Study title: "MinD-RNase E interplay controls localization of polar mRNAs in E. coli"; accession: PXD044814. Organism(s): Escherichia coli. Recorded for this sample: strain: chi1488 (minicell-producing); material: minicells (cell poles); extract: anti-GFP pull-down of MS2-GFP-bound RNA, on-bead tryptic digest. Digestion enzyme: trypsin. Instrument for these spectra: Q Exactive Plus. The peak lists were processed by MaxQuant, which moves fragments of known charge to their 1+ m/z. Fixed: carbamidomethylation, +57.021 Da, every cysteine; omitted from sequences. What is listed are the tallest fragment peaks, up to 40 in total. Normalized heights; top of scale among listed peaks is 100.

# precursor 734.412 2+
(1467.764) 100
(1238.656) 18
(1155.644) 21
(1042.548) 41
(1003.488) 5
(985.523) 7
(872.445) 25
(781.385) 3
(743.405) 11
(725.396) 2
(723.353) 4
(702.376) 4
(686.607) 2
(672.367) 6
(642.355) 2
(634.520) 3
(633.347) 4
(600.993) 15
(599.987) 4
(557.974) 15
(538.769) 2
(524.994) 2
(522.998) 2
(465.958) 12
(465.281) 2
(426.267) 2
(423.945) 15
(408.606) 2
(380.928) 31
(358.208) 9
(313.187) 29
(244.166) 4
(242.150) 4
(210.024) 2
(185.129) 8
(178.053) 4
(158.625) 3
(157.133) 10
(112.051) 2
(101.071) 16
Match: ALQLGIEASNINPK
Reliability: 99%
Calculated mass: 1466.8093 Da; Matched intensity: 45%; Backbone bonds with an ion: 9 of 13; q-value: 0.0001; Measured neutral mass: 1466.809 Da; Residues whose order the peaks leave open: A1-L2, S9-I11, P13-K14
Ion assignments: 244.17 (y2) | 358.21 (y3) | 672.37 (y6) | 743.41 (y7) | 872.45 (y8) | 985.52 (y9) | 1042.55 (y10) | 1155.64 (y11) | 642.36 (y12 2+) | 185.13 (b2) | 313.19 (b3) | 426.27 (b4) | 633.35 (y12-H2O 2+) | 465.28 (b5-H2O) | 157.13 (a2) | 725.40 (p-H2O 2+) | 242.15 (internal-LQ) | 101.07 (imm Q)